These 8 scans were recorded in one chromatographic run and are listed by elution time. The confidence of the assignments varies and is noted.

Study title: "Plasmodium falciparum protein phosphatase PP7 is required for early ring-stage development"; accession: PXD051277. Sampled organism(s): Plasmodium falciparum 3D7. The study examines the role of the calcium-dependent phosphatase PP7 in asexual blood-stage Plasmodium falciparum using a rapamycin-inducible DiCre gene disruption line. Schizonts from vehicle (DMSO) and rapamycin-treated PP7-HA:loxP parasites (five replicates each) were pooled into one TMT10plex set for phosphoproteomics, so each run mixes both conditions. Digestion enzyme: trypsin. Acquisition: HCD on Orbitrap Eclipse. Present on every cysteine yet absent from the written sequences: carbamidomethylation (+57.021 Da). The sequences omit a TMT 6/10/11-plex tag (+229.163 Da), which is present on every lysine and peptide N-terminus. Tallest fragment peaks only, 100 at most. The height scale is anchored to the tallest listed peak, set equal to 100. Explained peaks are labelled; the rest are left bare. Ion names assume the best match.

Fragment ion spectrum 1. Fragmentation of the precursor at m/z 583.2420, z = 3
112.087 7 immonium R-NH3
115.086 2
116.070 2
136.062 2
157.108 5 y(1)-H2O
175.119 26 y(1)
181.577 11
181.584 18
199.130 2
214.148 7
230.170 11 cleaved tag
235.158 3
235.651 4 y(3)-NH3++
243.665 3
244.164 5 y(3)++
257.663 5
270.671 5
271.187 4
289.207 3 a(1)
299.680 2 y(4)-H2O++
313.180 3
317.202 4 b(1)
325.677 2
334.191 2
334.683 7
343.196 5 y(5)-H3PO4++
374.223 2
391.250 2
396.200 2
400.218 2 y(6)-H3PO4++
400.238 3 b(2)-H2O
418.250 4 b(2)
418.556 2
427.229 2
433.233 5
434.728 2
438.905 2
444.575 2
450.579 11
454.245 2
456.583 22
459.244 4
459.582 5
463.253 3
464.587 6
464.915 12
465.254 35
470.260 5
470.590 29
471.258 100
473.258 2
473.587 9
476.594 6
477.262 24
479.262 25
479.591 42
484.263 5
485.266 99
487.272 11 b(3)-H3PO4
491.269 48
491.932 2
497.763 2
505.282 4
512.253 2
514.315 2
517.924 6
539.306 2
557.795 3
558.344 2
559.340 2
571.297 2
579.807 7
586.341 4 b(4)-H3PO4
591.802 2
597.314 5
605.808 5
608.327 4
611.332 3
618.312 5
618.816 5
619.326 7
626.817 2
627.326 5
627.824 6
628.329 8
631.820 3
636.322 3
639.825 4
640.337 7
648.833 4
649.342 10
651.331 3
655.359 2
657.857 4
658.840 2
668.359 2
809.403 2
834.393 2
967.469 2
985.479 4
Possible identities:
- STS[Phospho]VS[Phospho]NS[Phospho]ERRR - about even

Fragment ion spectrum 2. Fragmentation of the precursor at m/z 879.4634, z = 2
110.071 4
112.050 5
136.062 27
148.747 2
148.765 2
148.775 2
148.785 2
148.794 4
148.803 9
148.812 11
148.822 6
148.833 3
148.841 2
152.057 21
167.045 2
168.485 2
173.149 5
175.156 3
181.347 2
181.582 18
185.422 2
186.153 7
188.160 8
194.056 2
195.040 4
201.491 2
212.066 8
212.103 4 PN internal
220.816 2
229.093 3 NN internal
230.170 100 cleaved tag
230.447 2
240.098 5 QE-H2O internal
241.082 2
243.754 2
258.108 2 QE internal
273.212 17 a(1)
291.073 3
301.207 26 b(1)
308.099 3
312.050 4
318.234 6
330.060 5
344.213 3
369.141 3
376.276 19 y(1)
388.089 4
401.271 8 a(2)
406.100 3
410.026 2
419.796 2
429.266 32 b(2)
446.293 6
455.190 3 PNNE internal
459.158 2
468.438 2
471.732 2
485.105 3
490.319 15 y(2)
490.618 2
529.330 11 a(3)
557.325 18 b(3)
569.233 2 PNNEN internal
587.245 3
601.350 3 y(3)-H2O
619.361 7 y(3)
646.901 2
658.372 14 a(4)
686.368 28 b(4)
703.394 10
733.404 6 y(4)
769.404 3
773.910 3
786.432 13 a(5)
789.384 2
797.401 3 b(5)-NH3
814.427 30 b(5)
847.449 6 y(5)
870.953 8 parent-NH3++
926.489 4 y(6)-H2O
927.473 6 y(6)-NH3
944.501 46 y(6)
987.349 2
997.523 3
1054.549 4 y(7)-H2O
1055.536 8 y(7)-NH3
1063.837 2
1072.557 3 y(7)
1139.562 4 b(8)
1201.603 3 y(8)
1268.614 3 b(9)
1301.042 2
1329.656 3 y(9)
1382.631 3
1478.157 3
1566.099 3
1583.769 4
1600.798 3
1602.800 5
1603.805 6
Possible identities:
- AQQEQPNNENK - almost certain
Precursor mass error: +0.7 ppm
Residues whose order the peaks leave open: none

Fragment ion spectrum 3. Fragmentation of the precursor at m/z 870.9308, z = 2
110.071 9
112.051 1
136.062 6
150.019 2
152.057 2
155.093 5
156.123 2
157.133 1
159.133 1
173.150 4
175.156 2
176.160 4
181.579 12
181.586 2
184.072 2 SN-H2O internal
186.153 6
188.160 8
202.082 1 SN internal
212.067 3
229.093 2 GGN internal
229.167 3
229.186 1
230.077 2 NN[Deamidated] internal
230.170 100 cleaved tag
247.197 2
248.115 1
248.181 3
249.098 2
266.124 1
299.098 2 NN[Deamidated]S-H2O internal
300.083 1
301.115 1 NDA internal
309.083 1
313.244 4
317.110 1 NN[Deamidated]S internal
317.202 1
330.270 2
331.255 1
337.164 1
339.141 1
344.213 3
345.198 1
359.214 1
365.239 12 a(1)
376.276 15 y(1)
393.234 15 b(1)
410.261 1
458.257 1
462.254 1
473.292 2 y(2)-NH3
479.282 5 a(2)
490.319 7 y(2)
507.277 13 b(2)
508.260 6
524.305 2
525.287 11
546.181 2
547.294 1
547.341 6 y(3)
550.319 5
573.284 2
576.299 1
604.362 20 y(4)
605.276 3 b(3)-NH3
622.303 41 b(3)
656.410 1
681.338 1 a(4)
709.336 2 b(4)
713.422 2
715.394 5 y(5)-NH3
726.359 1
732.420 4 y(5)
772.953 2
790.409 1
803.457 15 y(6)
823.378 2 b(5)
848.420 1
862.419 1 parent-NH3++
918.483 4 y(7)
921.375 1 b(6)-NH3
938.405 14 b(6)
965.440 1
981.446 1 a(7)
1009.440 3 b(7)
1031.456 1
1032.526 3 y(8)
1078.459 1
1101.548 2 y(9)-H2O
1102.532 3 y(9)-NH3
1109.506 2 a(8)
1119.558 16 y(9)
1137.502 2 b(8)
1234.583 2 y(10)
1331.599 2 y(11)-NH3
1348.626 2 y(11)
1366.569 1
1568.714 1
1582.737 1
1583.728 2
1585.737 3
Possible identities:
- YNN[Deamidated]SNDAQGGNK - almost certain
Precursor mass error: -0.6 ppm
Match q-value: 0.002
Residues whose order the peaks leave open: none

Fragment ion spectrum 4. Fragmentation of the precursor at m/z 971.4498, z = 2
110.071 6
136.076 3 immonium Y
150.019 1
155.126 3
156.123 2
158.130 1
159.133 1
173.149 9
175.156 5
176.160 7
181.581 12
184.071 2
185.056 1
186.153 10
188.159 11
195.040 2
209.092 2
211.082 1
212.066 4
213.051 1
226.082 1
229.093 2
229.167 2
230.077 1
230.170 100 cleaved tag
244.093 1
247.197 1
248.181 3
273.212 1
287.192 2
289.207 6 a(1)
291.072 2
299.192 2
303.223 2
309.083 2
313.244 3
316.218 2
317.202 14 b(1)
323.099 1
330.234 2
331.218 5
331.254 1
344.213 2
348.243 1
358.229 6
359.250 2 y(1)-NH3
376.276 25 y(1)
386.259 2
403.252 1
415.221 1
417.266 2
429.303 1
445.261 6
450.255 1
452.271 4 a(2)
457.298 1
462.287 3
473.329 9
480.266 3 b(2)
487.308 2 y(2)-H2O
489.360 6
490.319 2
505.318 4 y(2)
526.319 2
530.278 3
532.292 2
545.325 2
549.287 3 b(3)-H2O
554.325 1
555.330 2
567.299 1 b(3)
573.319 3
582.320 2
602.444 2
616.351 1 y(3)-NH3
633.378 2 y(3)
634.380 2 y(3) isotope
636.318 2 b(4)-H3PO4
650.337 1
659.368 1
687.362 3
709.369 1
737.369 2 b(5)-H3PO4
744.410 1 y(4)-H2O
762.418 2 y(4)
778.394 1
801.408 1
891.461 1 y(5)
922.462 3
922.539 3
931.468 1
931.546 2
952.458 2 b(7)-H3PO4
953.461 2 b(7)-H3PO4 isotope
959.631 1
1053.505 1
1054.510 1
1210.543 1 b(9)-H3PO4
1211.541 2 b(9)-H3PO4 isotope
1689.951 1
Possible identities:
- SYSS[Phospho]TTNEEQEK isolated at M+1 - about even
- SYSST[Phospho]TNEEQEK isolated at M+1 - less likely
- SYSSTT[Phospho]NEEQEK isolated at M+1 - less likely
- SYS[Phospho]STTNEEQEK isolated at M+1 - less likely

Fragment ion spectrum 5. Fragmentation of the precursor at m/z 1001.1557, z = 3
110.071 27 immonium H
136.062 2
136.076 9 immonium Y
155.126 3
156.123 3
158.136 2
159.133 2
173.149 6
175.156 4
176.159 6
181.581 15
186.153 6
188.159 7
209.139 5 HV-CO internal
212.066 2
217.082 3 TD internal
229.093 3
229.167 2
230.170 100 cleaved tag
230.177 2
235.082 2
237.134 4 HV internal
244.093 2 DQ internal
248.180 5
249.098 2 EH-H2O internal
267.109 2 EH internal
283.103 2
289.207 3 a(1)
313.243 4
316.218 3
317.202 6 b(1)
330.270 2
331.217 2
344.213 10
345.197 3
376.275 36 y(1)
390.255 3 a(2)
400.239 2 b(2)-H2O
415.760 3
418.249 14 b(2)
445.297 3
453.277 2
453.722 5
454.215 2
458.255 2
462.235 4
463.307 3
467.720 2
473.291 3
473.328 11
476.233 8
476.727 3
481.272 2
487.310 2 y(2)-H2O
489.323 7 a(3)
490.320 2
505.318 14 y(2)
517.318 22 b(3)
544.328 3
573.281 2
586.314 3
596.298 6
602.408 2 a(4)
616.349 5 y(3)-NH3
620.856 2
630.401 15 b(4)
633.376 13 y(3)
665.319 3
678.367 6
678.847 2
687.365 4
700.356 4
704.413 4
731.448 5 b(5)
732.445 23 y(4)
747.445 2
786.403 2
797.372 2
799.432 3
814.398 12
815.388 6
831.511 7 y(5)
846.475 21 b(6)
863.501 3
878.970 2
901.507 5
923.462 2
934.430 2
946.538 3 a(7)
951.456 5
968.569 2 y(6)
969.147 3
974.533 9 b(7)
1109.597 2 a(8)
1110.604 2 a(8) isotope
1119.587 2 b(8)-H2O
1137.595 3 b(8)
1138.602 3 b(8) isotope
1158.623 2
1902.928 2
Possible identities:
- STVITDQYVSGQDNS[Phospho]EHVVQEK - about even
- STVITDQYVS[Phospho]GQDNSEHVVQEK - about even

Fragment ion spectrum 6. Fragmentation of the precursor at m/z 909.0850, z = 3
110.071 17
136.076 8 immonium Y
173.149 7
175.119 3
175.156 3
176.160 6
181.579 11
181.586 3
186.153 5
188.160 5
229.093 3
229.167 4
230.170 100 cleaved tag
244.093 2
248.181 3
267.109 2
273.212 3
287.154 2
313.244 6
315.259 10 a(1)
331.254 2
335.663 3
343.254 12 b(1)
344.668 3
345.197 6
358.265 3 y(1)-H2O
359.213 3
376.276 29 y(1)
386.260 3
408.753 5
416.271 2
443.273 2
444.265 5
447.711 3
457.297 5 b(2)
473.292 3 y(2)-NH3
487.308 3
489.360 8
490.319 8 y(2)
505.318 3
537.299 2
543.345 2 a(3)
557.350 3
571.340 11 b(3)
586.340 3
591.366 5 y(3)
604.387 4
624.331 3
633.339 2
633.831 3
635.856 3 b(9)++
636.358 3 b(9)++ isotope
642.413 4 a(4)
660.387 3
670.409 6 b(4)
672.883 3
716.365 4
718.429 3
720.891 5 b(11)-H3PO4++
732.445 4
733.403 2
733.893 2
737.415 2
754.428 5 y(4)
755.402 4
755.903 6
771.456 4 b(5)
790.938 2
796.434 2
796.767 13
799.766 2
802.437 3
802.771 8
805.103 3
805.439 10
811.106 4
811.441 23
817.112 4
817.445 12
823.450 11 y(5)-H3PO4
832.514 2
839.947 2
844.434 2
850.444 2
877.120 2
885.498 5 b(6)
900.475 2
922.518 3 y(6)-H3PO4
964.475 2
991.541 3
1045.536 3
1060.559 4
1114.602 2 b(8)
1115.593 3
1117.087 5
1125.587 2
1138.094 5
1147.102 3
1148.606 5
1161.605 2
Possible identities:
- LNNVTNTQRTS[Phospho]S[Phospho]VS[Phospho]YTNK - about even
- LNNVTNTQRT[Phospho]SS[Phospho]VS[Phospho]YTNK - less likely

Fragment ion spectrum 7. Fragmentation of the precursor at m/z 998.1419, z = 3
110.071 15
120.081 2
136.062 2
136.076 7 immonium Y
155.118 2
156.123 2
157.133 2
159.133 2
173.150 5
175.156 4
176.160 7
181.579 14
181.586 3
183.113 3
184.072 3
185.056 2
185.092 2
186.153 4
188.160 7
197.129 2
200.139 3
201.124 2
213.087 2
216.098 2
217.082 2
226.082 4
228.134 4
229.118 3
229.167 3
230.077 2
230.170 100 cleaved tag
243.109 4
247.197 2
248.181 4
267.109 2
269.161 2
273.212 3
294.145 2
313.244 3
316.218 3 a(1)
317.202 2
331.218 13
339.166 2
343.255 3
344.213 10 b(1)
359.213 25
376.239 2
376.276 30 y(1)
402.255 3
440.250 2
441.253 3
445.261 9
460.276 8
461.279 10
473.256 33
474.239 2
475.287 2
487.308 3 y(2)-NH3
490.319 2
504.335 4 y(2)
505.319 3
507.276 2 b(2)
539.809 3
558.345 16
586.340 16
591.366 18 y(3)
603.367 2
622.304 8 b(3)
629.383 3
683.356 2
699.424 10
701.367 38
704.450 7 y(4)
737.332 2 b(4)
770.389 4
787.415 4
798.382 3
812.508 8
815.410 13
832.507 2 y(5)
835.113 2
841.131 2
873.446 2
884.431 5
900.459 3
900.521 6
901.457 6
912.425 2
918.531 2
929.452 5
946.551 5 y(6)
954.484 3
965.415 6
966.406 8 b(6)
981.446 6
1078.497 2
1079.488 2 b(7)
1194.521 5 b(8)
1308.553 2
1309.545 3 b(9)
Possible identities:
- NYDN[Deamidated]NDLDDT[Phospho]NSIQLNQISQK isolated at M+1 - about even
- NYDNNDLDDTNS[Phospho]IQLNQISQK isolated at M+2 - less likely
- NYDNNDLDDT[Phospho]NSIQLNQISQK isolated at M+2 - less likely

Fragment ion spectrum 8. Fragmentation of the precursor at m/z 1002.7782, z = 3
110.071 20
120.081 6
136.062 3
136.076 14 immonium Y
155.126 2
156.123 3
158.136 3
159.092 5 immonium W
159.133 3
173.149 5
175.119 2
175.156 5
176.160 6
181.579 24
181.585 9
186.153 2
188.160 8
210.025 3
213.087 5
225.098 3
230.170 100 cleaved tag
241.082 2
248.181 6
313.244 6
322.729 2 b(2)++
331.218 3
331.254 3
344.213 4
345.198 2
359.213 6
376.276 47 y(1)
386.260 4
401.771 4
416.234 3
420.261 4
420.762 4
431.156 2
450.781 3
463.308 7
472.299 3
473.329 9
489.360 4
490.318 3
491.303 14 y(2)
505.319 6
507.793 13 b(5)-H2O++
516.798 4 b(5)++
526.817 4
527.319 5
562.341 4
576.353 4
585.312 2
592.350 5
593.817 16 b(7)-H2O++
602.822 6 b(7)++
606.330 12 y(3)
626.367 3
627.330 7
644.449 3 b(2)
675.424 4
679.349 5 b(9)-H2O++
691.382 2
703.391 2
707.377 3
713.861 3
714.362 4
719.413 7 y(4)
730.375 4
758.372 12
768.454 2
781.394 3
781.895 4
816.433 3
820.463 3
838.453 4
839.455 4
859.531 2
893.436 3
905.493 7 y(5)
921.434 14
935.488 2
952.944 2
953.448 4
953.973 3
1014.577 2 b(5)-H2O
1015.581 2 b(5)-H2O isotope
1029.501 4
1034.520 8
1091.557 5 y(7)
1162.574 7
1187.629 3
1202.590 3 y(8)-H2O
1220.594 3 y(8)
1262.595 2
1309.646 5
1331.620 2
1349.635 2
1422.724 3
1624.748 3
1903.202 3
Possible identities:
- GKWSDGN[Deamidated]GNS[Phospho]Y[Phospho]EGEWLDDK isolated at M+1 - highly likely
Residues whose order the peaks leave open: G1-K2, W3-D5, G6-N7, G8-Y11, G13-E14